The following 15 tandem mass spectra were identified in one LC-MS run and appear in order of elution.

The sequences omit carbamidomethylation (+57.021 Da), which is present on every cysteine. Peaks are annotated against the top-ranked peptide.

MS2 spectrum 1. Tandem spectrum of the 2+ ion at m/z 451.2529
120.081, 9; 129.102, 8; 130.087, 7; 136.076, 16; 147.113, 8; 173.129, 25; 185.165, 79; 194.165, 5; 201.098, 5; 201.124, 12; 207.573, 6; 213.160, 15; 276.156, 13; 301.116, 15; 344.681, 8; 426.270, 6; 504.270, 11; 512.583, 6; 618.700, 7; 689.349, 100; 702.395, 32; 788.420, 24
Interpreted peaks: [(147.113, "y1 +K"), (276.156, "y2 +E"), (504.270, "y4 +DI"), (689.349, "y6 +GQ"), (788.420, "y7 +V"), (213.160, "b2 +LV"), (129.102, "y1-H2O"), (130.087, "y1-NH3"), (185.165, "a2"), (301.116, "int(GQD)")]
Peptide call: LVGQDIEK - almost certain, 98%
Modified residues: none
Error: -0.4 ppm
Matched intensity: 67%
Bond coverage: 5 of 7
Protein: DNA, SC012 (AO090012000809, Q2UBZ1)
Precursor neutral mass: 900.491 Da

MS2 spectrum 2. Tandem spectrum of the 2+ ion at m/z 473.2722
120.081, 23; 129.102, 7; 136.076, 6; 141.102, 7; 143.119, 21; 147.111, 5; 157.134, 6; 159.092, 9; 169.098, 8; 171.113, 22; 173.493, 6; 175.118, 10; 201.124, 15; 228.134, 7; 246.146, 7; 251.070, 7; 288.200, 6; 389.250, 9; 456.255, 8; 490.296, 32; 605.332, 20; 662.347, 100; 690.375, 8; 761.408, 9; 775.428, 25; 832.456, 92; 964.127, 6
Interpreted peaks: [(175.118, "y1 +R"), (389.250, "y3 +IT"), (490.296, "y4 +T"), (605.332, "y5 +D"), (662.347, "y6 +G"), (775.428, "y7 +L"), (832.456, "y8 +G"), (171.113, "b2 +LG"), (143.119, "a2"), (228.134, "int(GLG)")]
Peptide call: LGLGDTITR - almost certain, 99%
Modified residues: none
Error: +0.8 ppm
Matched intensity: 70%
Bond coverage: 7 of 8
Protein: DNA, SC005 (AO090005000169, Q2UT40)
Precursor neutral mass: 944.530 Da

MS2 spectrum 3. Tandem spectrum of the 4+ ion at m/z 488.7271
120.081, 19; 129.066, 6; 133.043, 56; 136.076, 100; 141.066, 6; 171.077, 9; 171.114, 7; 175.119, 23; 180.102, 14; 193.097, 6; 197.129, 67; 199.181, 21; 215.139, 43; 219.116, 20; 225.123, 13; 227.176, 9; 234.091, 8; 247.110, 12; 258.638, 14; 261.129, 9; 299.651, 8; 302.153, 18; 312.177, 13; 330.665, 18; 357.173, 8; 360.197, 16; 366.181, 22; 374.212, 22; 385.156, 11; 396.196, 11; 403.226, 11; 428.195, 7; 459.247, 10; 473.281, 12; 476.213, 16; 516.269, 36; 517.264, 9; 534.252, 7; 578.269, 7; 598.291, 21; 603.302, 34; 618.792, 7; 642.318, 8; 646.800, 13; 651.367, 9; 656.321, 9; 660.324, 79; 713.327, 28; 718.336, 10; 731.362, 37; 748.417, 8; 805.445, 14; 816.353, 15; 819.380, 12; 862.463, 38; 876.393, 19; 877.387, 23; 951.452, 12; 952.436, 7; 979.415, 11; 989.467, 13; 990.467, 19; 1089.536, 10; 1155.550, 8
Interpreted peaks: [(175.119, "y1 +R"), (312.177, "y2 +H"), (459.247, "y3 +F"), (516.269, "y4 +G"), (258.638, "y4 2+"), (603.302, "y5 +S"), (302.153, "y5 2+"), (660.324, "y6 +G"), (330.665, "y6 2+"), (731.362, "y7 +A"), (366.181, "y7 2+"), (951.452, "y9 +GY"), (1155.550, "y11 +GF"), (578.269, "y11 2+"), (428.195, "y16 4+"), (646.800, "b12 2+"), (642.318, "y6-H2O"), (357.173, "y7-H2O 2+"), (877.387, "y8-NH3"), (225.123, "b2-H2O"), (385.156, "b3-H2O"), (215.139, "a2"), (129.066, "int(AG)"), (120.081, "Imm-F"), (133.043, "Imm-C(cam)"), (136.076, "Imm-Y")]
Peptide call: ELCTGVHGFGYAGSGFHR - almost certain, 99%
Modified residues: only the fixed ones
Error: -0.1 ppm
Matched intensity: 54%
Bond coverage: 10 of 17
Protein: Peptidyl-prolyl cis-trans isomerase (AO090003001047, Q2UJW4)
Precursor neutral mass: 1950.879 Da

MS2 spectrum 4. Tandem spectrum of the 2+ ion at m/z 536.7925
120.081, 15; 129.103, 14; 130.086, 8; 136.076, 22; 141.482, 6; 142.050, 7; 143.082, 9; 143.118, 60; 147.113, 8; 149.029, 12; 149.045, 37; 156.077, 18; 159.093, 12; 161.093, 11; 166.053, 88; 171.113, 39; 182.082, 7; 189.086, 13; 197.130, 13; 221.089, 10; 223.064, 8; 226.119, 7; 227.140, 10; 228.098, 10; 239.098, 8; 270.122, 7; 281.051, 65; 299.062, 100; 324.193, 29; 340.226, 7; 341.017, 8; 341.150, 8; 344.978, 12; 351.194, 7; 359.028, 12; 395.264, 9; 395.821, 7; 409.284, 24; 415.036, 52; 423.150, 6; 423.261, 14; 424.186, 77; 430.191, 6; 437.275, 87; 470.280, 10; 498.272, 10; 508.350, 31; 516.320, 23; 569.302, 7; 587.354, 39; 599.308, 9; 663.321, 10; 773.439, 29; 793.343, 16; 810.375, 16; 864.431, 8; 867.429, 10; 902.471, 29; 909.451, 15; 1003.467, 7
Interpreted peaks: [(147.113, "y1 +K"), (516.320, "y6"), (587.354, "y7 +A"), (773.439, "y8 +W"), (902.471, "y9 +E"), (171.113, "b2 +AV"), (129.103, "y1-H2O"), (130.086, "y1-NH3"), (143.118, "a2"), (159.093, "Imm-W")]
Peptide call: AVEWAGAAGLK - almost certain, 99%
Modified residues: none
Error: -0.8 ppm
Matched intensity: 21%
Bond coverage: 5 of 10
Protein: Glucan 1,3-beta-glucosidase A (exgA, Q7Z9L3)
Precursor neutral mass: 1071.570 Da

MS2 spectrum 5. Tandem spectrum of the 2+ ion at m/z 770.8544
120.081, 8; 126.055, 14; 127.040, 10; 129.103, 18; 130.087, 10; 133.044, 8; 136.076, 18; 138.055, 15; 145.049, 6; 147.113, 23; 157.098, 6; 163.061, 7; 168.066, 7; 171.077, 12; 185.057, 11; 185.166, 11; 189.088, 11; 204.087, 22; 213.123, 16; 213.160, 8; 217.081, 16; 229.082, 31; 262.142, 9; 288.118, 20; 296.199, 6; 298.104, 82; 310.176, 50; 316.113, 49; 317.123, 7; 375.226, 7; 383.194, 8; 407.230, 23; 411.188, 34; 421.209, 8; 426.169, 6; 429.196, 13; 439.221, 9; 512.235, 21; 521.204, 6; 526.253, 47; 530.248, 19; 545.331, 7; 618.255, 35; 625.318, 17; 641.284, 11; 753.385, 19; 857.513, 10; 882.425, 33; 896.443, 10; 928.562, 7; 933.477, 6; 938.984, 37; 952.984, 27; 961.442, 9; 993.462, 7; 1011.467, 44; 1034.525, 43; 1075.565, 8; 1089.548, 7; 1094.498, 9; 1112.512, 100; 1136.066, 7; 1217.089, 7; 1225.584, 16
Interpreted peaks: [(147.113, "y1 +K"), (310.176, "y2 +Y"), (439.221, "y3 +E"), (526.253, "y4 +S"), (625.318, "y5 +V"), (753.385, "y6 +Q"), (882.425, "y7 +E"), (1011.467, "y8 +E"), (1112.512, "y9 +T"), (1225.584, "y10 +L"), (229.082, "b2 +[+42.0106]-AD"), (316.113, "b3 +S"), (429.196, "b4 +L"), (530.248, "b5 +T"), (129.103, "y1-H2O"), (130.087, "y1-NH3"), (421.209, "y3-H2O"), (993.462, "y8-H2O"), (1094.498, "y9-H2O"), (298.104, "b3-H2O"), (411.188, "b4-H2O"), (512.235, "b5-H2O"), (641.284, "b6-H2O"), (288.118, "a3"), (189.088, "int(SE-CO)"), (217.081, "int(SE)"), (136.076, "Imm-Y")]
Peptide call: [+42.0106]-ADSLTEEQVSEYK - almost certain, 99%
Modified residues: acetylation on the N-terminus
Error: +0.1 ppm
Matched intensity: 62%
Bond coverage: 11 of 12
Protein: Calmodulin (cmdA, P60205)
Precursor neutral mass: 1539.694 Da

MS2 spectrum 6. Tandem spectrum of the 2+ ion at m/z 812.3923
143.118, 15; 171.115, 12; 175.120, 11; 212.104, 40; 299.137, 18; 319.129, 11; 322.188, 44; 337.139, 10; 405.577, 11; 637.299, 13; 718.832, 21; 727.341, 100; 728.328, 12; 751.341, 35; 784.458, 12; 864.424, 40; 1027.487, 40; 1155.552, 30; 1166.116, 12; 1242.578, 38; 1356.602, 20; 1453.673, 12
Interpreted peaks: [(175.120, "y1 +R"), (322.188, "y2 +F"), (637.299, "y5 +EAD"), (751.341, "y6 +N"), (864.424, "y7 +L"), (1027.487, "y8 +Y"), (1155.552, "y10 +GA"), (1242.578, "y11 +S"), (1453.673, "y13 +PN"), (727.341, "y13 2+"), (171.115, "b2 +VA"), (718.832, "y13-NH3 2+"), (143.118, "a2"), (212.104, "int(PN)"), (299.137, "int(PNS)")]
Peptide call: VAPNSGAYLNEADFR - almost certain, 99%
Modified residues: none
Error: +0.7 ppm
Matched intensity: 84%
Bond coverage: 9 of 14
Protein: DNA, SC009 (AO090009000579, Q2UTV2)
Precursor neutral mass: 1622.770 Da

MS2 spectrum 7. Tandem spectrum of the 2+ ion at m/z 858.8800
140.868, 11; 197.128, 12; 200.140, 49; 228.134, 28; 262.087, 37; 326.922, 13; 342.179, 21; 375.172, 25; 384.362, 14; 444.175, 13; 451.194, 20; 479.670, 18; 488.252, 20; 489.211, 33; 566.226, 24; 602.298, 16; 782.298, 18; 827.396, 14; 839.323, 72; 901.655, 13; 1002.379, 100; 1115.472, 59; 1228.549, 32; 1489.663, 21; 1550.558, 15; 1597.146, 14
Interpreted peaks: [(451.194, "y4"), (566.226, "y5 +D"), (782.298, "y7 +TD"), (839.323, "y8 +G"), (1002.379, "y9 +Y"), (1115.472, "y10 +L"), (1228.549, "y11 +L"), (228.134, "b2 +NI"), (342.179, "b3 +N"), (489.211, "b4 +M[+15.9949]"), (602.298, "b5 +L"), (200.140, "a2"), (262.087, "int(NM[+15.9949])"), (375.172, "int(INM[+15.9949])"), (488.252, "int(INM[+15.9949]L)")]
Peptide call: NINM[+15.9949]LLYGTDDCSGK - almost certain, 99%
Modified residues: oxidation on M4
Error: -2.3 ppm
Matched intensity: 78%
Bond coverage: 9 of 14
Protein: DNA, SC009 (AO090009000036, Q2UV57)
Precursor neutral mass: 1715.745 Da

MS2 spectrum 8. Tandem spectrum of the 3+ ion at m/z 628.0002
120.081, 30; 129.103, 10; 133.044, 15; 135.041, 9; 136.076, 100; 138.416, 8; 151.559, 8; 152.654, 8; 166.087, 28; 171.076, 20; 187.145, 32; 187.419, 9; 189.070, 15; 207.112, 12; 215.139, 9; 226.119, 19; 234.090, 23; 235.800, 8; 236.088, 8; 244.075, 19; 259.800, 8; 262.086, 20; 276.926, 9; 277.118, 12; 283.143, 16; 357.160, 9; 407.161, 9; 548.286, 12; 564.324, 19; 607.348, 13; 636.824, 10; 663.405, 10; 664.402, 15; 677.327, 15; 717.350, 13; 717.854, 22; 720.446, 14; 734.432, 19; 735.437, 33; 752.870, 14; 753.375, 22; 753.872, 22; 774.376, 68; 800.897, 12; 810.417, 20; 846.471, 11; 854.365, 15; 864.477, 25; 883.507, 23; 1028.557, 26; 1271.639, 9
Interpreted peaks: [(548.286, "y4"), (677.327, "y5 +E"), (774.376, "y6 +P"), (215.139, "b2 +TI"), (607.348, "b6"), (720.446, "b7 +I"), (883.507, "b8 +Y"), (187.145, "a2"), (120.081, "Imm-F"), (136.076, "Imm-Y")]
Peptide call: TILAHAIYPQPEEFPR - highly likely, 90%
Modified residues: none
Error: +0.2 ppm
Matched intensity: 34%
Bond coverage: 7 of 15
Protein: Guanine deaminase (AO090023000256, Q2UHY8)
Precursor neutral mass: 1880.979 Da

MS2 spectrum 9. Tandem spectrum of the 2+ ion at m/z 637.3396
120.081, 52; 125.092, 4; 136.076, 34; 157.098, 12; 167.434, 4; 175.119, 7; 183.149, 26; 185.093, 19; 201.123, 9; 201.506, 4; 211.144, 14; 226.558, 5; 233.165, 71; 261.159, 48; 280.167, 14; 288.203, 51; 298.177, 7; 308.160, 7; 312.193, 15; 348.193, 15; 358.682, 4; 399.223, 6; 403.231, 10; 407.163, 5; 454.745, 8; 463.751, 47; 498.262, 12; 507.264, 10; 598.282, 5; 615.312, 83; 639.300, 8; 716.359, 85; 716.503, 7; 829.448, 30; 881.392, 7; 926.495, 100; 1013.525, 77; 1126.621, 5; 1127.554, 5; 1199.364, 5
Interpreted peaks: [(175.119, "y1 +R"), (288.203, "y2 +L"), (403.231, "y3 +D"), (615.312, "y5 +PD"), (308.160, "y5 2+"), (716.359, "y6 +T"), (358.682, "y6 2+"), (829.448, "y7 +I"), (926.495, "y8 +P"), (463.751, "y8 2+"), (1013.525, "y9 +S"), (507.264, "y9 2+"), (1126.621, "y10 +L"), (261.159, "b2 +FL"), (348.193, "b3 +S"), (598.282, "y5-NH3"), (454.745, "y8-H2O 2+"), (498.262, "y9-H2O 2+"), (233.165, "a2"), (157.098, "int(SP-CO)"), (183.149, "int(PI-CO)"), (185.093, "int(SP)"), (201.123, "int(LS)"), (211.144, "int(PI)"), (280.167, "int(LSP-H2O)"), (298.177, "int(LSP)"), (312.193, "int(PIT)"), (399.223, "int(SPIT)"), (639.300, "int(PITPDD)"), (120.081, "Imm-F")]
Peptide call: FLSPITPDDLR - almost certain, 99%
Modified residues: none
Error: -5.3 ppm
Matched intensity: 92%
Bond coverage: 9 of 10
Protein: Glutaminase A (gtaA, Q2U4L7)
Precursor neutral mass: 1272.665 Da

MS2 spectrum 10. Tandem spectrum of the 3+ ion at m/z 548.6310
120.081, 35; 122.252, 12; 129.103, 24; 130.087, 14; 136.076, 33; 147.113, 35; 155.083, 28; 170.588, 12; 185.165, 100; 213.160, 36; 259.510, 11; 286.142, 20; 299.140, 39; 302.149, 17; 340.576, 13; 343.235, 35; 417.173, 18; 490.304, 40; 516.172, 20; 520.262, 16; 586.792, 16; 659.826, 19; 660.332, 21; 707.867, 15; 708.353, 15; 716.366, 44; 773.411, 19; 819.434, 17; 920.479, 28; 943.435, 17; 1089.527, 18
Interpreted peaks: [(147.113, "y1 +K"), (343.235, "y3 +PV"), (490.304, "y4 +F"), (920.479, "y8"), (659.826, "y11 2+ +FNH"), (716.366, "y12 2+ +L"), (213.160, "b2 +VL"), (129.103, "y1-H2O"), (130.087, "y1-NH3"), (520.262, "y9-H2O 2+"), (185.165, "a2"), (120.081, "Imm-F"), (660.332, "y11 2+ isotope")]
Peptide call: VLLFNHSEVDFPVK - highly likely, 90%
Modified residues: none
Error: -0.4 ppm
Matched intensity: 57%
Bond coverage: 6 of 13
Protein: Deoxyuridine 5'-triphosphate nucleotidohydrolase (AO090005000780, Q2URL5)
Precursor neutral mass: 1642.871 Da

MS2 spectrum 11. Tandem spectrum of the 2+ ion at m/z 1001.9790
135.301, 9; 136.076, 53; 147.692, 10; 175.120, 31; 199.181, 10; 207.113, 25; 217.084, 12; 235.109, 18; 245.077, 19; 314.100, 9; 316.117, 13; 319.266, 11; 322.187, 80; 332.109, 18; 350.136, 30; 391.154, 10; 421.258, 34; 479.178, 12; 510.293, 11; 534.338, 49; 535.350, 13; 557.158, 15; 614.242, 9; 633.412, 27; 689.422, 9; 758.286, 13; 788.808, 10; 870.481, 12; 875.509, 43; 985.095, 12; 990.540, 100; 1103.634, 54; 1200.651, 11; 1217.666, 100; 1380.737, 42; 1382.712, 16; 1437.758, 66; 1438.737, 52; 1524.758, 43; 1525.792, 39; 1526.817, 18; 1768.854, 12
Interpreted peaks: [(175.120, "y1 +R"), (322.187, "y2 +F"), (421.258, "y3 +V"), (534.338, "y4 +L"), (633.412, "y5 +V"), (875.509, "y7 +NQ"), (990.540, "y8 +D"), (1103.634, "y9 +I"), (1217.666, "y10 +N"), (1380.737, "y11 +Y"), (1437.758, "y12 +G"), (1524.758, "y13 +S"), (1768.854, "y15 +DE"), (235.109, "b2 +YA"), (350.136, "b3 +D"), (479.178, "b4 +E"), (1200.651, "y10-NH3"), (207.113, "a2"), (217.084, "int(ES)"), (245.077, "int(DE)"), (314.100, "int(DES-H2O)"), (316.117, "int(ADE)"), (332.109, "int(DES)"), (136.076, "Imm-Y")]
Peptide call: YADESGYNIDNQVLVFR - almost certain, 99%
Modified residues: none
Error: +0.1 ppm
Matched intensity: 76%
Bond coverage: 14 of 16
Protein: DNA, SC005 (AO090005001347, Q2UQ90)
Precursor neutral mass: 2001.943 Da

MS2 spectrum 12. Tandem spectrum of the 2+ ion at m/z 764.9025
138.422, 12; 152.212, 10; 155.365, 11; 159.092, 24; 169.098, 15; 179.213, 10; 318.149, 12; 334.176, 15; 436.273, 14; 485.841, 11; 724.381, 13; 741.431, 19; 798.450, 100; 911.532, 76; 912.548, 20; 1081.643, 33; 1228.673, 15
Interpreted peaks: [(741.431, "y7"), (798.450, "y8 +G"), (911.532, "y9 +I"), (1081.643, "y11 +GI"), (1228.673, "y12 +M[+15.9949]"), (724.381, "b7-CH4SO"), (318.149, "int(M[+15.9949]GI)"), (159.092, "Imm-W")]
Peptide call: WNM[+15.9949]GIIGPLVEGAR - highly likely, 90%
Modified residues: oxidation on M3
Error: +2.4 ppm
Matched intensity: 71%
Bond coverage: 5 of 13
Protein: 6,7-dimethyl-8-ribityllumazine synthase (AO090003000004, Q2UMH1)
Precursor neutral mass: 1527.790 Da

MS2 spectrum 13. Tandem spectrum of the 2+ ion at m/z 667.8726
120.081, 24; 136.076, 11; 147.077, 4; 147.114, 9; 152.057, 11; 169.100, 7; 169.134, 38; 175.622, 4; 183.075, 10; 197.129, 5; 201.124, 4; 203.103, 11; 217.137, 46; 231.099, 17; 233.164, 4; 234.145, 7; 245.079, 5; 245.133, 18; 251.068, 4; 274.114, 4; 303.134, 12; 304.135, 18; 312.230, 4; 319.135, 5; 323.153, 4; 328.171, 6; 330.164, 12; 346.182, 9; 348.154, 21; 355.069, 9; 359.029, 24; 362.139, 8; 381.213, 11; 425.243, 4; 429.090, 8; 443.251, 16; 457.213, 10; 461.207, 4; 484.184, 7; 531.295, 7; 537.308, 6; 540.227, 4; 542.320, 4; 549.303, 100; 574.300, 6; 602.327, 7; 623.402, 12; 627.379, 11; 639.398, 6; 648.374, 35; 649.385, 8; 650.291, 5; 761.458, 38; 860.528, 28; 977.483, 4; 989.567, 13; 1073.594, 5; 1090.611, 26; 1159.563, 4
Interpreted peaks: [(147.114, "y1 +K"), (234.145, "y2 +S"), (381.213, "y3 +F"), (549.303, "y5 +PA"), (648.374, "y6 +V"), (761.458, "y7 +L"), (860.528, "y8 +V"), (989.567, "y9 +E"), (1090.611, "y10 +T"), (245.133, "b2 +LM"), (346.182, "b3 +T"), (574.300, "b5 +EV"), (531.295, "y5-H2O"), (1073.594, "y10-NH3"), (537.308, "y10-NH3 2+"), (602.327, "y11-H2O 2+"), (328.171, "b3-H2O"), (457.213, "b4-H2O"), (217.137, "a2"), (169.134, "int(VP-CO)"), (197.129, "int(VP)"), (203.103, "int(TE-CO)"), (231.099, "int(TE)"), (312.230, "int(VLV)"), (330.164, "int(TEV)"), (362.139, "int(MTE)"), (443.251, "int(TEVL)"), (461.207, "int(MTEV)"), (120.081, "Imm-F")]
Peptide call: LMTEVLVPAFSK - almost certain, 99%
Modified residues: none
Error: -0.7 ppm
Matched intensity: 69%
Bond coverage: 9 of 11
Protein: DNA, SC005 (AO090005000347, Q2USP5)
Precursor neutral mass: 1333.731 Da

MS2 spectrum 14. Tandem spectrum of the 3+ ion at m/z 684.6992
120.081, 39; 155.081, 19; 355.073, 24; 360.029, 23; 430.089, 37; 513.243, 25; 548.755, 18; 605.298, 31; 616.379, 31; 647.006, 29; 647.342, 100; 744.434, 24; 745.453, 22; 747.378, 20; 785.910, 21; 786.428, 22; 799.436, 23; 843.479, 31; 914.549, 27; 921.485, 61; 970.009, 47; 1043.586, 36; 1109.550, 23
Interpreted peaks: [(616.379, "y6"), (744.434, "y7 +Q"), (914.549, "y9 +AV"), (1043.586, "y10 +E"), (785.910, "y15 2+"), (921.485, "y18 2+ +GVD"), (970.009, "y19 2+ +P"), (647.006, "y19 3+"), (605.298, "b12 2+"), (747.378, "b15 2+ +VQG"), (155.081, "int(PG)")]
Peptide call: LPGVDGGYLHEAVQGITGLR - highly likely, 90%
Modified residues: none
Error: -2.1 ppm
Matched intensity: 47%
Bond coverage: 9 of 19
Protein: DNA, SC011 (AO090011000198, Q2U128)
Precursor neutral mass: 2051.076 Da

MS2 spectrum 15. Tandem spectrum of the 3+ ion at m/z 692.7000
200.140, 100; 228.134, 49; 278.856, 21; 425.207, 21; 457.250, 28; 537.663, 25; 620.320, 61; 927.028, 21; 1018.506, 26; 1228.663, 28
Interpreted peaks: [(457.250, "y4"), (620.320, "y5 +Y"), (1018.506, "y9"), (1228.663, "y11 +PL"), (228.134, "b2 +NI"), (200.140, "a2")]
Peptide call: NILSVAYSPLGNNIYNAPR - highly likely, 90%
Modified residues: none
Error: -0.9 ppm
Matched intensity: 77%
Bond coverage: 5 of 18
Protein: D-xylose reductase [NAD(P)H] (AO090023000749, Q2UGR1)
Precursor neutral mass: 2075.078 Da

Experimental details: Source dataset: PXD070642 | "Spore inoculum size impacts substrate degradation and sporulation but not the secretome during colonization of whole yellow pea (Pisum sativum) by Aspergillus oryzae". Species listed for the study: Lathyrus oleraceus and Aspergillus oryzae RIB40. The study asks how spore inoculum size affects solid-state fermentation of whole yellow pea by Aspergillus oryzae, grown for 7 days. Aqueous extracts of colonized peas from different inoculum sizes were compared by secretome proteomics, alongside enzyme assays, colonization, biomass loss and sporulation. Sample details: material: aqueous extract of colonized pea; time: 7 days; medium: whole yellow pea (solid-state fermentation). Digestion was done with trypsin. The experiment used Orbitrap Exploris 480 as its mass spectrometer.